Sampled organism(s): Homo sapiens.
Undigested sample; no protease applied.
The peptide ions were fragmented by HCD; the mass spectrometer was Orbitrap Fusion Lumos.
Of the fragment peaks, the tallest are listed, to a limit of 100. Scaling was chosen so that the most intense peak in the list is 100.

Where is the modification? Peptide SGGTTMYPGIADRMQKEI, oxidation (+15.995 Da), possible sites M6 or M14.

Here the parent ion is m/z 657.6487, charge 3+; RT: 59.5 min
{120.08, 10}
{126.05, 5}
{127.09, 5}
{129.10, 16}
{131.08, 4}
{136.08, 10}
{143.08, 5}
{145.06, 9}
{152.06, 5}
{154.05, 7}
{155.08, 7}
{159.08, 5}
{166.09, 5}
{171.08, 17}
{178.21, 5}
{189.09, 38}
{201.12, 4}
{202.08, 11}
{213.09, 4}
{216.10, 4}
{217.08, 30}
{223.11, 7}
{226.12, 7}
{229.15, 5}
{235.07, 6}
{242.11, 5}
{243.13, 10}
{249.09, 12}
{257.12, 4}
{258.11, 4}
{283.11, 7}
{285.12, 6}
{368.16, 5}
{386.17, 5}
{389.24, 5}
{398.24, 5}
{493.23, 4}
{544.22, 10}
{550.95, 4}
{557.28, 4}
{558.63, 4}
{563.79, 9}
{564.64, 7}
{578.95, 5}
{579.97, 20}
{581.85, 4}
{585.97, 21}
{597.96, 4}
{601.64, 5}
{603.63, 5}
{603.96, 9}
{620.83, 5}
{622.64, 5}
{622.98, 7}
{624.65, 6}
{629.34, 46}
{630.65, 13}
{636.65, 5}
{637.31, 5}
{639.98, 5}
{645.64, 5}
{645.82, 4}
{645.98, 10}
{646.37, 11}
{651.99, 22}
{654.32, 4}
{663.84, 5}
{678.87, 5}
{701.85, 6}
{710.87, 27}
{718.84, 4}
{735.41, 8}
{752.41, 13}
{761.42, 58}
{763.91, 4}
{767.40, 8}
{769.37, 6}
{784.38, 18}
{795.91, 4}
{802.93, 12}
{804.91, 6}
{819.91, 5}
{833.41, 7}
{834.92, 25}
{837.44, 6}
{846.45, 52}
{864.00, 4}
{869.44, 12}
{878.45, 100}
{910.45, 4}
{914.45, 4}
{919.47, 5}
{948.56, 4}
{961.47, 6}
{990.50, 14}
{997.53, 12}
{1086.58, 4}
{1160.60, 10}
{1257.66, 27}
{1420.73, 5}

Ion(s) y(11)^2+ at 629.34, y(12)^2+ at 710.87 and y(11) at 1257.66: match for M6, no match for M14. The modified site is M6, giving SGGTTM(ox)YPGIADRMQKEI.

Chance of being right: 0.99
Identified fragments:
| m/z | ion |
|---|---|
| 389.24 | y(3) |
| 919.47 | y(7) |
| 990.50 | y(8) |
| 1160.60 | y(10) |
| 1257.66 | y(11) |
| 629.34 | y(11)^2+ |
| 1420.73 | y(12) |
| 710.87 | y(12)^2+ |
| 784.38 | y(13)^2+ |
| 145.06 | b(2) |
| 202.08 | b(3) |
| 243.13 | y(2)-H2O |
| 620.83 | y(11)-NH3^2+ |
| 701.85 | y(12)-H2O^2+ |
| 285.12 | b(4)-H2O |
| 386.17 | b(5)-H2O |
| 216.10 | int GGT |
| 136.08 | immonium Y |